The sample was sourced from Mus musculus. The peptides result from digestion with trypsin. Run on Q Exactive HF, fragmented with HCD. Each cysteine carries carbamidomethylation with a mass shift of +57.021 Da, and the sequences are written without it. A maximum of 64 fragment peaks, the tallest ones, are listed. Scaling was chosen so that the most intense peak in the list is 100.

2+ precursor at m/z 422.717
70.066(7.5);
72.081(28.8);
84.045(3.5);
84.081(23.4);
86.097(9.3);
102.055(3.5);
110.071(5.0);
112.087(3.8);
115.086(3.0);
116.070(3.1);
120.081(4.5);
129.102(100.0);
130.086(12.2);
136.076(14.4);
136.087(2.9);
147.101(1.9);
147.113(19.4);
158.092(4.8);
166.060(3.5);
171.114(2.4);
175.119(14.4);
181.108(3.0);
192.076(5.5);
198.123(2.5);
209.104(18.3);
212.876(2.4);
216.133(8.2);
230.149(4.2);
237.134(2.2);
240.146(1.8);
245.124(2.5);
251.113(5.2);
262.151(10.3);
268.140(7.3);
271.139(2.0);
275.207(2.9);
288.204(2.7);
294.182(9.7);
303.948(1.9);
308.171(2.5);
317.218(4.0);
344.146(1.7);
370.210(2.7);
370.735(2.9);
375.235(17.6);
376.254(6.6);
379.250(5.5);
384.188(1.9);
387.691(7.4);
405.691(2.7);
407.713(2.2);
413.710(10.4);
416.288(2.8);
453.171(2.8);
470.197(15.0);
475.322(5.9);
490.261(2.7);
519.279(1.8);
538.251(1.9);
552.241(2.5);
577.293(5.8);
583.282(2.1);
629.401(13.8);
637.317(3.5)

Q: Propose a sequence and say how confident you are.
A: [Gln->pyro-Glu]-QRSDLSR (0.99)

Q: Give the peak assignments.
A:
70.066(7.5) [?];
72.081(28.8) [?];
84.045(3.5) [a1];
84.081(23.4) [?];
86.097(9.3) [L/I immonium];
102.055(3.5) [?];
110.071(5.0) [?];
112.087(3.8) [R-NH3 immonium];
115.086(3.0) [?];
116.070(3.1) [?];
120.081(4.5) [?];
129.102(100.0) [?];
130.086(12.2) [?];
136.076(14.4) [?];
136.087(2.9) [?];
147.101(1.9) [?];
147.113(19.4) [?];
158.092(4.8) [y1-NH3];
166.060(3.5) [?];
171.114(2.4) [?];
175.119(14.4) [y1];
181.108(3.0) [?];
192.076(5.5) [?];
198.123(2.5) [?];
209.104(18.3) [?];
212.876(2.4) [?];
216.133(8.2) [?];
230.149(4.2) [?];
237.134(2.2) [?];
240.146(1.8) [a2];
245.124(2.5) [y2-NH3];
251.113(5.2) [b2-NH3];
262.151(10.3) [y2];
268.140(7.3) [b2];
271.139(2.0) [?];
275.207(2.9) [?];
288.204(2.7) [?];
294.182(9.7) [?];
303.948(1.9) [?];
308.171(2.5) [?];
317.218(4.0) [?];
344.146(1.7) [?];
370.210(2.7) [?];
370.735(2.9) [?];
375.235(17.6) [y3];
376.254(6.6) [?];
379.250(5.5) [?];
384.188(1.9) [?];
387.691(7.4) [?];
405.691(2.7) [?];
407.713(2.2) [?];
413.710(10.4) [precursor-H2O^2];
416.288(2.8) [?];
453.171(2.8) [b4-NH3];
470.197(15.0) [b4];
475.322(5.9) [?];
490.261(2.7) [y4];
519.279(1.8) [?];
538.251(1.9) [?];
552.241(2.5) [?];
577.293(5.8) [y5];
583.282(2.1) [b5];
629.401(13.8) [?];
637.317(3.5) [?]

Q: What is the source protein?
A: Myosin-2 (Myh2, G3UW82), residues 1142 to 1148 (other genes whose proteins hold it: 3).

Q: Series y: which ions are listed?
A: y1, y2, y3, y4 and y5.